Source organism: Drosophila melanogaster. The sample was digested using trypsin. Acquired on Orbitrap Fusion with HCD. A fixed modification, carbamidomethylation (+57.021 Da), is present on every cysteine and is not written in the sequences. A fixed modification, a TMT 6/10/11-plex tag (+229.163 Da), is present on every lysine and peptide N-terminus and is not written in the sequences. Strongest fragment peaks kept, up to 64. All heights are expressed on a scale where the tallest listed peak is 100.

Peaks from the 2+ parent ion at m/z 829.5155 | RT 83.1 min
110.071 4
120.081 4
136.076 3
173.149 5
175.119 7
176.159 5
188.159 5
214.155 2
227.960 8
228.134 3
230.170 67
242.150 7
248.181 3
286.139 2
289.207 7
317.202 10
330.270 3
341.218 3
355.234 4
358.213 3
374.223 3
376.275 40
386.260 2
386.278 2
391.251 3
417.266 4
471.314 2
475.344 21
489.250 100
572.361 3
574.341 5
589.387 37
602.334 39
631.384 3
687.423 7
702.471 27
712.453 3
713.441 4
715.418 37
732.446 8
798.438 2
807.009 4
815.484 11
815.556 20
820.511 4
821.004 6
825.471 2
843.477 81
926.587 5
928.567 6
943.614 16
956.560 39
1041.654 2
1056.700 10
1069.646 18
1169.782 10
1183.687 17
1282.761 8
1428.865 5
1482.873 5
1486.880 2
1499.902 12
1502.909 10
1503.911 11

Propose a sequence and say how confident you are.
SGDILQIINVK - 99%

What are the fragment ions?
489.250 b3, 843.477 b6, 230.170 whole tag, 376.275 y1, 956.560 b7, 602.334 b4, 715.418 b5, 589.387 y3, 702.471 y4, 475.344 y2, 815.556 y5, 1069.646 b8, 1183.687 b9, 943.614 y6, 815.484 a6, 1056.700 y7, 317.202 b1, 1169.782 y8, 1282.761 b10, 242.150 int. LQ, 289.207 a1, 687.423 a5, 821.004 parent-NH3++, 928.567 a7, 926.587 y6-NH3, 574.341 a4, 820.511 parent-H2O++, 355.234 int. ILQ, 341.218 int. IIN, 374.223 b2, 572.361 y3-NH3, 228.134 int. IN, 1041.654 a8, 825.471 b6-H2O, 214.155 int. LQ-CO, 286.139 int. GDI

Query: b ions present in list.
b1, b2, b3, b4, b5, b6, b7, b8, b9 and b10.

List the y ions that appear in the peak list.
y1, y2, y3, y4, y5, y6, y7 and y8.

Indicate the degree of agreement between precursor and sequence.
Error -0.9 ppm vs. calculated m/z 829.5163.